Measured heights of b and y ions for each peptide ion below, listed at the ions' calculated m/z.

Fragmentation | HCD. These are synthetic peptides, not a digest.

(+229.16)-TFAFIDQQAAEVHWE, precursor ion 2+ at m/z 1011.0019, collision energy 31
'331.218': 180 <b1>
'334.140': 230 <y2>
'471.199': 999 <y3>
'478.286': 140 <b2>
'485.225': 20 <y8²⁺>
'549.323': 270 <b3>
'570.267': 180 <y4>
'696.392': 340 <b4>
'699.310': 80 <y5>
'770.347': 70 <y6>
'809.476': 380 <b5>
'841.384': 40 <y7>
'844.436': 430 <b13²⁺>
'924.503': 450 <b6>
'937.475': 100 <b14²⁺>
'1052.561': 130 <b7>
'1097.501': 40 <y9>
'1180.620': 130 <b8>
'1212.528': 20 <y10>
'1251.657': 120 <b9>
'1322.694': 70 <b10>
'1451.737': 140 <b11>
'1550.805': 100 <b12>

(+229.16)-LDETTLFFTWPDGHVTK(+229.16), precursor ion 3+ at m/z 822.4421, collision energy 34
'343.254': 60 <b1>
'357.229': 160 <y4²⁺>
'376.276': 250 <y1>
'385.740': 220 <y5²⁺>
'443.253': 120 <y6²⁺>
'458.281': 150 <b2>
'477.323': 959 <y2>
'491.780': 989 <y7²⁺>
'576.392': 549 <y3>
'584.819': 280 <y8²⁺>
'587.324': 80 <b3>
'635.343': 60 <y9²⁺>
'688.371': 90 <b4>
'708.877': 40 <y10²⁺>
'713.451': 130 <y4>
'770.472': 300 <y5>
'782.411': 20 <y11²⁺>
'789.419': 330 <b5>
'885.499': 190 <y6>
'902.503': 679 <b6>
'945.467': 50 <b14²⁺>
'982.552': 999 <y7>
'995.001': 20 <b15²⁺>
'1049.572': 480 <b7>
'1168.631': 110 <y8>
'1196.640': 190 <b8>
'1269.679': 70 <y9>
'1297.688': 200 <b9>
'1416.747': 30 <y10>
'1483.767': 20 <b10>

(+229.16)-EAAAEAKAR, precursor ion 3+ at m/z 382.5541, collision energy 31
'175.119': 749 <y1>
'223.148': 110 <y4²⁺>
'246.156': 410 <y2>
'359.213': 200 <b1>
'374.251': 300 <y3>
'430.250': 729 <b2>
'445.288': 609 <y4>
'501.287': 999 <b3>
'572.324': 649 <b4>
'574.331': 360 <y5>
'645.368': 170 <y6>
'701.367': 270 <b5>
'787.442': 80 <y8>

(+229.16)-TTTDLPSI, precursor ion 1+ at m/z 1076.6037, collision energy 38
'219.134': 20 <y2>
'316.187': 40 <y3>
'331.218': 120 <b1>
'432.266': 80 <b2>
'533.313': 50 <b3>
'648.340': 999 <b4>
'761.424': 70 <b5>

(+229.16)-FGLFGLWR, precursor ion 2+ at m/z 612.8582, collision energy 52
'175.119': 999 <y1>
'361.198': 140 <y2>
'377.239': 380 <b1>
'434.260': 959 <b2>
'474.282': 30 <y3>
'531.304': 60 <y4>
'547.344': 819 <b3>
'678.372': 40 <y5>
'694.413': 280 <b4>
'751.434': 240 <b5>
'791.456': 10 <y6>
'848.478': 30 <y7>

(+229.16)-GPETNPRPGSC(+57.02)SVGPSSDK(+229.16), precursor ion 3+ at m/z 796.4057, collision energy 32
'287.192': 174 <b1>
'376.276': 743 <y1>
'381.713': 58 <y5²⁺>
'410.224': 70 <y6²⁺>
'459.758': 12 <y7²⁺>
'491.269': 256 <b7²⁺>
'513.287': 186 <b3>
'578.335': 58 <y3>
'611.823': 23 <b10²⁺>
'614.335': 58 <b4>
'665.367': 46 <y4>
'691.838': 35 <b11²⁺>
'703.843': 116 <y12²⁺>
'728.378': 244 <b5>
'735.354': 81 <b12²⁺>
'762.419': 163 <y5>
'784.888': 128 <b13²⁺>
'813.399': 139 <b14²⁺>
'819.441': 349 <y6>
'830.420': 244 <y14²⁺>
'861.925': 12 <b15²⁺>
'887.441': 58 <y15²⁺>
'905.441': 46 <b16²⁺>
'918.509': 81 <y7>
'937.965': 290 <y16²⁺>
'948.957': 46 <b17²⁺>
'981.531': 23 <b7>
'1002.486': 12 <y17²⁺>
'1005.541': 46 <y8>
'1006.471': 999 <b18²⁺>
'1051.013': 256 <y18²⁺>
'1165.572': 23 <y9>
'1309.625': 23 <y11>
'1406.678': 139 <y12>
'1568.769': 12 <b13>

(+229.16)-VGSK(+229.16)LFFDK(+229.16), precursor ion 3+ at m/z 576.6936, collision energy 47
'329.239': 350 <b1>
'376.276': 999 <y1>
'386.260': 190 <b2>
'415.779': 160 <b4²⁺>
'472.321': 140 <b5²⁺>
'473.292': 190 <b3>
'491.303': 230 <y2>
'545.855': 50 <b6²⁺>
'628.394': 20 <y6²⁺>
'638.371': 210 <y3>
'676.903': 60 <b8²⁺>
'700.421': 70 <y8²⁺>
'785.440': 180 <y4>
'830.550': 20 <b4>
'898.524': 80 <y5>
'943.634': 10 <b5>
'1399.835': 10 <y8>

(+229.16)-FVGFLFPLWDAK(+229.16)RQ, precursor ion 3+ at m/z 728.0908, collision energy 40
'366.240': 959 <y4²⁺>
'377.239': 729 <b1>
'476.307': 350 <b2>
'516.793': 100 <y6²⁺>
'533.328': 480 <b3>
'621.861': 340 <y8²⁺>
'680.397': 999 <b4>
'695.396': 160 <y9²⁺>
'731.473': 310 <y4>
'793.481': 819 <b5>
'846.500': 150 <y5>
'853.983': 100 <y12²⁺>
'903.517': 110 <y13²⁺>
'940.549': 450 <b6>
'1032.579': 280 <y6>
'1242.716': 519 <y8>
'1389.784': 130 <y9>